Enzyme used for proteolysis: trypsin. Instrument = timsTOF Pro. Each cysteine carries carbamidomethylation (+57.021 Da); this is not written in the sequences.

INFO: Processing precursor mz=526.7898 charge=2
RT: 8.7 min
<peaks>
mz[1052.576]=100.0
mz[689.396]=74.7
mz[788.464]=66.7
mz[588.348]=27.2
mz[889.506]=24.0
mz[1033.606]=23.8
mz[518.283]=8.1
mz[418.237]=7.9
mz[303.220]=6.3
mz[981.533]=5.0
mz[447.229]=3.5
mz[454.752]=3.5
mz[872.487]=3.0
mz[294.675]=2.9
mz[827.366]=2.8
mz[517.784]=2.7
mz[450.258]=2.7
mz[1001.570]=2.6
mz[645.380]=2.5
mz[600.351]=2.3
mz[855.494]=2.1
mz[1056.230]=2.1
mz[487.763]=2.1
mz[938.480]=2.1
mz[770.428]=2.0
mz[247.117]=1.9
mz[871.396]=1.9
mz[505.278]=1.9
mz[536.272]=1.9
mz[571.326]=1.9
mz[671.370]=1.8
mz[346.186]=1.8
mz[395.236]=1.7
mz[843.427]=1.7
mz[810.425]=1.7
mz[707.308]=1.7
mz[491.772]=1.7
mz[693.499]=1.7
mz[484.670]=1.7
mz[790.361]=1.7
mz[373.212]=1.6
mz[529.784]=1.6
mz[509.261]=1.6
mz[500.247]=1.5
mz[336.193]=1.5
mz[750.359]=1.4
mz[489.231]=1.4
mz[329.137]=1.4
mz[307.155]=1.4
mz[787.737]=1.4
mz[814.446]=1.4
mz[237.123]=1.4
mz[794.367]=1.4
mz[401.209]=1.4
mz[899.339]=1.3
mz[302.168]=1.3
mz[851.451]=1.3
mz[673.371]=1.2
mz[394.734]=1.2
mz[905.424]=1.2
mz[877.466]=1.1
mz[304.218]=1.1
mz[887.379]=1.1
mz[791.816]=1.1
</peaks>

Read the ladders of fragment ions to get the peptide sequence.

Precursor record: m/z 526.7898 | charge 2+ | neutral mass 1051.565 Da.

y ladder, read from the C-terminal end, beginning with water plus a proton (19.018):
y? 418.237: +399.219 = an unresolved gap
y? 588.348: +170.111 = a gap that may be A + V, or G + L/I (this step gives no order)
y? 689.396: +101.048 = T
y? 788.464: +99.068 = V
y? 889.506: +101.042 = T
Delta mass, final y ion to intact peptide (MH+): 163.07 = Y

We read the b series from the N-terminus, starting from a proton (1.007):
b? 536.272: +535.265 = an unresolved gap
b? 750.359: +214.087 = a gap that may be D + V (this step gives no order)
From the end of the b ladder to the whole peptide (MH+, less water): 284.20 = a gap that may be K + R (this step gives no order)

Given the precursor mass, the b ion at 536.272 and the y ion at 588.348 break bonds that are 71.04 apart: A
Given the precursor mass, the b ion at 536.272 and the y ion at 418.237 break bonds that are 99.07 apart: V
Given the precursor mass, the b ion at 750.359 and the y ion at 418.237 break bonds that are 115.02 apart: D

Sequence with mass gaps: YTVTAVD<gap 284.20>.

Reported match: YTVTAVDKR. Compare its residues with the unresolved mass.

284.20: KR, 284.196 by calculation
Total: 1051.566 Da calculated, 1051.565 Da from the precursor.

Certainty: confident, 99%
Annotation:
237.123 a2
294.675 y5++
302.168 internal TVT
336.193 a3
394.734 y7++
401.209 y3-NH3
418.237 y3
447.229 b4-H2O
517.784 precursor-H2O++
518.283 precursor-NH3++
536.272 b5
571.326 y5-NH3
588.348 y5
689.396 y6
750.359 b7
788.464 y7
872.487 y8-NH3
889.506 y8
1052.576 precursor